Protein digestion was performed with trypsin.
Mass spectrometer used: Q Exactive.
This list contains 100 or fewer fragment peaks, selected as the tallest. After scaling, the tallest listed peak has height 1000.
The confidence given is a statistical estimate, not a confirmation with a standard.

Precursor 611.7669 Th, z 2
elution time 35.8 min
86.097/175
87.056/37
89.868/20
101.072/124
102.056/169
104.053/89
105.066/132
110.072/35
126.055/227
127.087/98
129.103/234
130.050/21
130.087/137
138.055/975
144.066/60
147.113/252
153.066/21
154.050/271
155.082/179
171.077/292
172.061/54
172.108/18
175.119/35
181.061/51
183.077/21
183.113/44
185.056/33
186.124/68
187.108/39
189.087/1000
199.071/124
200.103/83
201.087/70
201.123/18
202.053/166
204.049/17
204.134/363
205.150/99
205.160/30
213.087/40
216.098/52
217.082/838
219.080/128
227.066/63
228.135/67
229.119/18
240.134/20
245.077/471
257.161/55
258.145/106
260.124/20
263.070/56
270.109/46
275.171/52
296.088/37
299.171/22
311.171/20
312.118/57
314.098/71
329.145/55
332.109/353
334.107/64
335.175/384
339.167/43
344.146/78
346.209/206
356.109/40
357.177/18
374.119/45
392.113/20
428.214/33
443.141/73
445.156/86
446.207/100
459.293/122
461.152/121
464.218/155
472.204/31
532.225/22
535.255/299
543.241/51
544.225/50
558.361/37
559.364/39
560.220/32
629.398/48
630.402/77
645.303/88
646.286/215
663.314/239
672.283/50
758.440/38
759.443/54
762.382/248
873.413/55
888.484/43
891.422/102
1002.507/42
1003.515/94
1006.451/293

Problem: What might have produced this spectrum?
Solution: SEDEVQAEMGK - high

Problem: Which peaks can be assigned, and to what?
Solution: 189.09 [a(2)], 217.08 [b(2)], 245.08 [internal ED], 335.18 [y(3)], 204.13 [y(2)], 332.11 [b(3)], 535.26 [y(5)], 1006.45 [y(9)], 147.11 [y(1)], 762.38 [y(7)], 663.31 [y(6)], 129.10 [y(1)-H2O], 646.29 [y(6)-NH3], 102.06 [E immonium], 464.22 [y(4)], 130.09 [y(1)-NH3], 101.07 [Q immonium], 199.07 [b(2)-H2O], 461.15 [b(4)], 891.42 [y(8)], 446.21 [y(4)-H2O], 104.05 [M immonium], 645.30 [y(6)-H2O], 200.10 [internal QA], 344.15 [internal DEV], 443.14 [b(4)-H2O], 314.10 [b(3)-H2O], 201.09 [internal AE], 186.12 [y(2)-H2O], 228.14 [internal VQ], 227.07 [internal ED-H2O], 329.15 [internal QAE], 873.41 [y(8)-H2O], 374.12 [internal EDE], 339.17 [internal EVQ-H2O], 356.11 [internal EDE-H2O], 187.11 [y(2)-NH3], 428.21 [internal EVQA], 560.22 [b(5)], 472.20 [internal DEVQ], 299.17 [internal VQA], 532.23 [a(5)], 183.08 [internal AE-H2O], 201.12 [internal EV-CO], 229.12 [internal EV], 357.18 [internal EVQ], 172.11 [internal QA-CO]

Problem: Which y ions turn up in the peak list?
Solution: y1, y2, y3, y4, y5, y6, y7, y8 and y9.